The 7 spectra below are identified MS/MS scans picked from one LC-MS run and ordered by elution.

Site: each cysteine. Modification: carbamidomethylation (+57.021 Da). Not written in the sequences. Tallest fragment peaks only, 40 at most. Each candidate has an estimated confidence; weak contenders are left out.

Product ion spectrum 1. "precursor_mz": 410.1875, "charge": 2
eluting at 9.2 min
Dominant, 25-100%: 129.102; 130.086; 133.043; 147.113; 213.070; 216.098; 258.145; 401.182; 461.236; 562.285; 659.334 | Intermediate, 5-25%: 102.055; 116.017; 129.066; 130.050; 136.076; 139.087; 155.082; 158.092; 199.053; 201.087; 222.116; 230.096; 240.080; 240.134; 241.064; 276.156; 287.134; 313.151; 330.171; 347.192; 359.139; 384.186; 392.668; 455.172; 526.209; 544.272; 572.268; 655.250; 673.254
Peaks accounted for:
y1 +K: 147.113
y2 +E: 276.156
y3 +A: 347.192
y4 +N: 461.236
y5 +T: 562.285
y6 +P: 659.334
y6++: 330.171
b3 +CPT: 359.139
b6 +NAE: 673.254
y1-H2O: 129.102
y1-NH3: 130.086
y2-H2O: 258.145
y4-H2O++: 222.116
y5-H2O: 544.272
b2-H2O: 240.080
b4-H2O: 455.172
b5-H2O: 526.209
b6-H2O: 655.250
a1: 133.043
a2: 230.096
parent-H2O++: 401.182
internal-AE: 201.087
internal-TN: 216.098
internal-TNA: 287.134
internal-PTN: 313.151
internal-PTNA: 384.186
immonium E: 102.055
Likeliest peptide: CPTNAEK (confidence 99%)
PTMs: only the fixed ones
Explained intensity: 77%

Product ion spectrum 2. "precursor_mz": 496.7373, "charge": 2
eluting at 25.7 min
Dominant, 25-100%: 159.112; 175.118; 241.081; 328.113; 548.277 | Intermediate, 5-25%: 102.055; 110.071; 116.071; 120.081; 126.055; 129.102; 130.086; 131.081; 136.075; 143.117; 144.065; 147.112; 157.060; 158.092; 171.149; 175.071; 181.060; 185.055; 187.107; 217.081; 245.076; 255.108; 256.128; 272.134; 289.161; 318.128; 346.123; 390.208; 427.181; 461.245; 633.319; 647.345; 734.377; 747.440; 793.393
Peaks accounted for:
y1 +R: 175.118
y2 +N: 289.161
y3 +T: 390.208
y4 +A: 461.245
y5 +S: 548.277
y6 +V: 647.345
y7 +S: 734.377
b1 +(ac)-T: 144.065
b3 +DS: 346.123
y1-NH3: 158.092
y2-NH3: 272.134
b2-H2O: 241.081
b3-H2O: 328.113
b4-H2O: 427.181
a1: 116.071
a3: 318.128
internal-SV-CO: 159.112
internal-SV: 187.107
Likeliest peptide: (ac)-TDSVSATNR (confidence 99%)
PTMs: acetylation on the N-terminus
Explained intensity: 60%

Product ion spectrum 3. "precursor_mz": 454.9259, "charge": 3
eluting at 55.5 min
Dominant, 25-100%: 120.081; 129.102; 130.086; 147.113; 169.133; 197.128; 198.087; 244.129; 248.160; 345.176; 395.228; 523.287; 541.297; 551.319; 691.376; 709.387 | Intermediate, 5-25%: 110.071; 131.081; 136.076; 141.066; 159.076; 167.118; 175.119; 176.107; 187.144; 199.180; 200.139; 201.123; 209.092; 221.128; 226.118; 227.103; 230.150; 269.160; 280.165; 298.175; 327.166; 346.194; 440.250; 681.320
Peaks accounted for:
y1 +K: 147.113
y2 +T: 248.160
y3 +F: 395.228
y5 +GV: 551.319
y7 +GT: 709.387
b2 +KD: 244.129
b4 +PV: 440.250
b5 +T: 541.297
y1-H2O: 129.102
y1-NH3: 130.086
y2-H2O: 230.150
y7-H2O: 691.376
y7-H2O++: 346.194
b2-H2O: 226.118
b2-NH3: 227.103
b5-H2O: 523.287
internal-GT-CO: 131.081
internal-GT-H2O: 141.066
internal-GT: 159.076
internal-PV-CO: 169.133
internal-PV: 197.128
internal-VT: 201.123
internal-PVT-H2O: 280.165
internal-PVT: 298.175
immonium F: 120.081
Likeliest peptide: KDPVTIGTGVFTK (confidence 99%)
PTMs: none
Explained intensity: 74%

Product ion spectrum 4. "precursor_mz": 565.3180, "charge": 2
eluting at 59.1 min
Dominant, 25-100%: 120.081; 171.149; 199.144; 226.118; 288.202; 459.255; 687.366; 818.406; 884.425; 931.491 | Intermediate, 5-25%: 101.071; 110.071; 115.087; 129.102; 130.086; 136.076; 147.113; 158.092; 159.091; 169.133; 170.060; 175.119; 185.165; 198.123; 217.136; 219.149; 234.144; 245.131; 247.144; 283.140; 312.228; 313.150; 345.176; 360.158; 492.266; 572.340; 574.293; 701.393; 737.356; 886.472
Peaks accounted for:
y1 +K: 147.113
y2 +S: 234.144
y4 +PQ: 459.255
y5 +L: 572.340
y6 +D: 687.366
y7 +M: 818.406
y8 +I: 931.491
b2 +VV: 199.144
b3 +I: 312.228
y1-H2O: 129.102
y1-NH3: 130.086
y3-NH3: 345.176
a2: 171.149
internal-PQ-CO: 198.123
internal-IM-CO: 217.136
internal-PQ: 226.118
internal-IM: 245.131
internal-PQS: 313.150
internal-IMD: 360.158
immonium Q: 101.071
Likeliest peptide: VVIMDLPQSK (confidence 99%)
PTMs: none
Explained intensity: 57%

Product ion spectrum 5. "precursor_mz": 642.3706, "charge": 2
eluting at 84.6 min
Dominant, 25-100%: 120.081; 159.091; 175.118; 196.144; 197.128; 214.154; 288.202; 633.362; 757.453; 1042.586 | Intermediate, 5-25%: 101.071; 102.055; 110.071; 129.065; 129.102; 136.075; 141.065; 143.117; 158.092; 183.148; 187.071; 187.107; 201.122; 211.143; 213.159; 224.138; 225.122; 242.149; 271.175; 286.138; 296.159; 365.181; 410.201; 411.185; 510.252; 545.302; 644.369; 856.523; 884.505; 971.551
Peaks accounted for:
y1 +R: 175.118
y2 +I: 288.202
y5 +AAD: 545.302
y6 +V: 644.369
y7 +L: 757.453
y8 +V: 856.523
y9 +D: 971.551
y10 +A: 1042.586
b2 +QL: 242.149
y1-NH3: 158.092
y2-NH3: 271.175
b2-H2O: 224.138
b2-NH3: 225.122
b3-NH3: 296.159
b4-H2O: 410.201
b4-NH3: 411.185
b5-NH3: 510.252
a1: 101.071
a2: 214.154
parent-H2O++: 633.362
internal-AD: 187.071
internal-VL: 213.159
internal-ADV: 286.138
Likeliest peptide: QLADVLVAADIR (confidence 99%)
PTMs: none
Explained intensity: 61%

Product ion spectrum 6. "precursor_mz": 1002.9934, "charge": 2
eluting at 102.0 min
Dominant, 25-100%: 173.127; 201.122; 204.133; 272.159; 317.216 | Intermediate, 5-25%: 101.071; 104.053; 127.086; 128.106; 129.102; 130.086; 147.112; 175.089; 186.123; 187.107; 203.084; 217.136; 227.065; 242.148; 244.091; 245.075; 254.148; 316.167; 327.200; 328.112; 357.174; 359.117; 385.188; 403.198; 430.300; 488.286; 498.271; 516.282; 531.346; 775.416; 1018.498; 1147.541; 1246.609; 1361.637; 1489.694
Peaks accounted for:
y1 +K: 147.112
y2 +G: 204.133
y3 +L: 317.216
y4 +I: 430.300
y5 +T: 531.346
y7 +DE: 775.416
y9 +DQ: 1018.498
y10 +E: 1147.541
y11 +V: 1246.609
y12 +D: 1361.637
y13 +Q: 1489.694
b2 +SI: 201.122
b3 +A: 272.159
b4 +M: 403.198
b5 +L: 516.282
y1-H2O: 129.102
y1-NH3: 130.086
y2-H2O: 186.123
y2-NH3: 187.107
b3-H2O: 254.148
b4-H2O: 385.188
b5-H2O: 498.271
a2: 173.127
a5: 488.286
internal-AM-CO: 175.089
internal-AM: 203.084
internal-ED-H2O: 227.065
internal-LQ: 242.148
internal-QD: 244.091
internal-ED: 245.075
internal-IAM: 316.167
internal-LQD: 357.174
internal-DQD: 359.117
immonium Q: 101.071
immonium M: 104.053
Likeliest peptide: SIAMLQDVEDQDETILGK (confidence 99%)
PTMs: none
Explained intensity: 93%

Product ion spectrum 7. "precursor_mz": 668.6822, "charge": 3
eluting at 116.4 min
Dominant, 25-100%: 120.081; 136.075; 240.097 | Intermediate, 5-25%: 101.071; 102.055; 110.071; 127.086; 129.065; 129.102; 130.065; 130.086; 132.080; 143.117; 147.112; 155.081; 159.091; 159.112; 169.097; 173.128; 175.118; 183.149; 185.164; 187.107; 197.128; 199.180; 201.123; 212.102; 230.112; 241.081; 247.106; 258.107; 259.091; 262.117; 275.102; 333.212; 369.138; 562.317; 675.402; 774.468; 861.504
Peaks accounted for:
y1 +K: 147.112
y3 +SV: 333.212
y5 +TQ: 562.317
y6 +L: 675.402
y7 +V: 774.468
y8 +S: 861.504
b2 +EQ: 258.107
y1-H2O: 129.102
y1-NH3: 130.086
b2-H2O: 240.097
b2-NH3: 241.081
b3-H2O: 369.138
a1: 102.055
a2: 230.112
internal-GP-CO: 127.086
internal-GP: 155.081
internal-SV-CO: 159.112
internal-SV-H2O: 169.097
internal-LS-CO: 173.128
internal-SV: 187.107
internal-LS: 201.123
internal-EE: 259.091
internal-FN: 262.117
immonium Q: 101.071
immonium F: 120.081
Likeliest peptide: EQEEFNVGPLSVLTQSVK (confidence 90%)
PTMs: none
Explained intensity: 64%

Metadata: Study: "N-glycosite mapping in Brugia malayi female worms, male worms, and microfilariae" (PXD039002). Sample origin: Brugia malayi. The study maps N-linked glycosylation sites across the proteome of the filarial parasite Brugia malayi at three host stages: adult female worms, adult male worms and microfilariae. Tryptic peptides were deglycosylated with PNGase F in 18O water, either without enrichment (total) or after Fbs1-GYR enrichment of N-glycopeptides. Each stage sample was a pooled lysate analysed in technical triplicate. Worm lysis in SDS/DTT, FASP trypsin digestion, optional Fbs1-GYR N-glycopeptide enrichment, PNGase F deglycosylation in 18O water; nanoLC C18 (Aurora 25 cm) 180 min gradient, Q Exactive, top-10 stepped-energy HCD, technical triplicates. Recorded for this sample: material: microfilariae; time: microfilariae; treatment: PNGase F deglycosylation in 18O water; extract: total tryptic peptides (no enrichment). The digestion used trypsin. Fragmentation was carried out by HCD, with Q Exactive as the instrument.